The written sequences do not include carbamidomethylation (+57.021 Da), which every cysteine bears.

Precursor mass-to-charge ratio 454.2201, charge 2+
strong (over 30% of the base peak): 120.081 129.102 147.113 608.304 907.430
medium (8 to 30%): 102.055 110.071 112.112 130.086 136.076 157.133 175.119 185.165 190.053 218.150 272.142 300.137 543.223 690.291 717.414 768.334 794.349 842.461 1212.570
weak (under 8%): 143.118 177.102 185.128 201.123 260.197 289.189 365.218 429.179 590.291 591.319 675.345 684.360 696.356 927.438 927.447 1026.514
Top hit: [+26.0157]-LCENFAK (probable, 85%)
Mods: an acetaldehyde adduct on the N-terminus | Matched intensity: 64% | Cleavages seen: 6 of 6
Interpreted peaks: {"immonium E": 102.055, "a1": 112.112, "immonium F": 120.081, "y1-H2O": 129.102, "y1-NH3": 130.086, "y1": 147.113, "y2-NH3": 201.123, "y2": 218.150, "a2": 272.142, "b2": 300.137, "y3": 365.218, "b3": 429.179, "b4": 543.223, "y5-H2O": 590.291, "y5": 608.304, "b5": 690.291, "y6": 768.334, "prec": 907.430}

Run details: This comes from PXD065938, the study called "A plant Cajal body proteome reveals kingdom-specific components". In terms of species, the sample is from Nicotiana benthamiana. Sample conditions: material: leaf nuclear fractions and isolated Cajal bodies; extract: fluorescence-activated sorted nuclei and particles, crosslink reversed; method: label-free, Orbitrap Exploris 480, top20 HCD; pooled peak list. Proteins were digested with trypsin. Fragment m/z values are singly charged equivalents where a charge could be assigned, and as recorded otherwise.